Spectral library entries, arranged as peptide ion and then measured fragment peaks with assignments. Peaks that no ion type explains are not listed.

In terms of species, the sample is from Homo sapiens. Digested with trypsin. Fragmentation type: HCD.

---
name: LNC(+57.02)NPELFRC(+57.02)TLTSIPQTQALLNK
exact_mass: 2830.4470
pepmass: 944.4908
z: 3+
ions:
  120.081: 4  # imm. F
  129.102: 4  # y1-H2O
  130.087: 3  # y1-NH3
  133.043: 5  # imm. C(cam)
  147.113: 5  # y1
  211.108: 2  # b2-NH3
  226.118: 4  # int. PQ
  227.104: 3  # int. PE
  228.134: 15  # b2
  261.157: 4  # y2
  275.081: 10  # int. NC(+57.02)
  374.242: 4  # y3
  388.164: 10  # b3
  487.324: 3  # y4
  502.208: 4  # b4
  506.793: 24  # y9 2+
  558.362: 4  # y5
  597.841: 3  # y11-H2O 2+
  694.810: 3  # b11-NH3 2+
  703.316: 4  # b11 2+
  759.857: 3  # b12 2+
  787.464: 4  # y7
  844.891: 4  # b14-H2O 2+
  901.932: 3  # b15-NH3 2+
  995.562: 4  # y9-NH3
  1012.580: 100  # y9
  1165.617: 17  # y20 2+
  1212.687: 4  # y11
  1313.727: 5  # y12
Estimated confidence: high, 99%

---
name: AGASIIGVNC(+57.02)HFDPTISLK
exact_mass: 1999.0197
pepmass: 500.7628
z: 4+
ions:
  110.072: 53  # imm. H
  120.081: 68  # imm. F
  129.066: 31  # b2
  129.102: 100  # y1-H2O
  130.086: 47  # y1-NH3
  147.113: 70  # y1
  198.086: 32  # int. GAS-H2O
  200.103: 23  # b3
  216.098: 7  # int. GAS
  260.196: 24  # y2
  269.125: 73  # b4-H2O
  287.135: 28  # b4
  347.231: 52  # y3
  372.222: 33  # a5
  382.209: 39  # b5-H2O
  400.161: 7  # int. HFD
  400.217: 9  # b5
  460.310: 9  # y4
  658.416: 50  # y6
  744.366: 11  # y13 2+
  773.440: 9  # y7
  920.507: 22  # y8
  1057.564: 18  # y9
Estimated confidence: high, 99%

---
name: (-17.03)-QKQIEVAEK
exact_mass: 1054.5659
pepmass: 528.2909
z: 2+
ions:
  129.102: 99  # y1-H2O
  130.086: 24  # y1-NH3
  147.112: 49  # y1
  222.123: 34  # b2-H2O
  229.117: 5  # int. EV
  240.133: 94  # b2
  242.149: 5  # int. QI
  257.160: 4  # int. KQ
  258.144: 26  # y2-H2O
  276.154: 30  # y2
  300.154: 6  # int. EVA
  347.191: 66  # y3
  350.182: 40  # b3-H2O
  351.166: 16  # b3-NH3
  368.192: 38  # b3
  371.192: 5  # int. QIE
  399.720: 22  # y7-H2O 2+
  429.196: 4  # int. EVAE
  446.258: 46  # y4
  453.280: 17  # a4
  464.251: 5  # b4-NH3
  481.276: 16  # b4
  519.283: 11  # precursor-H2O 2+
  519.775: 30  # precursor-NH3 2+
  557.291: 19  # y5-H2O
  575.302: 100  # y5
  592.306: 4  # b5-H2O
  610.318: 11  # b5
  681.391: 5  # a6
  688.386: 87  # y6
  709.385: 6  # b6
  762.418: 5  # b7-H2O
  780.424: 10  # b7
  798.432: 12  # y7-H2O
  799.422: 49  # y7-NH3
  816.442: 52  # y7
  909.467: 4  # b8
Estimated confidence: high, 99%

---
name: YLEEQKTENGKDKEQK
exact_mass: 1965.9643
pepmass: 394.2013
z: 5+
ions:
  101.071: 5  # imm. Q
  102.055: 11  # imm. E
  129.102: 38  # y1-H2O
  130.087: 9  # y1-NH3
  136.076: 100  # imm. Y
  147.113: 8  # y1
  249.159: 16  # a2
  257.161: 4  # y2-H2O
  258.145: 7  # y2-NH3
  416.728: 5  # y7 2+
  435.566: 4  # y11 3+
  435.900: 5  # y11 3+ isotope
  473.751: 7  # y8 2+
  511.254: 30  # b8 2+
  521.262: 6  # y13 3+
  564.278: 14  # y14 3+
  568.261: 24  # b9 2+
  588.799: 6  # y10 2+
  647.338: 4  # y5
Estimated confidence: high, 99%

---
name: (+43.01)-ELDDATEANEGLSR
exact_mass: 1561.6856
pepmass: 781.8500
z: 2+
ions:
  145.060: 22  # a1
  173.056: 100  # b1
  175.119: 18  # y1
  229.119: 6  # int. LD
  231.062: 6  # int. DD
  231.099: 4  # int. TE
  258.144: 3  # a2
  262.151: 19  # y2
  268.128: 3  # b2-H2O
  286.139: 13  # b2
  344.144: 32  # int. LDD
  415.230: 3  # y4-NH3
  432.255: 29  # y4
  516.193: 4  # b4
  561.299: 10  # y5
  675.340: 21  # y6
  746.379: 55  # y7
  857.415: 3  # y8-H2O
  875.422: 34  # y8
  976.465: 41  # y9
  1029.487: 4  # y10-H2O
  1047.505: 24  # y10
  1162.534: 16  # y11
  1277.566: 12  # y12
Estimated confidence: high, 99%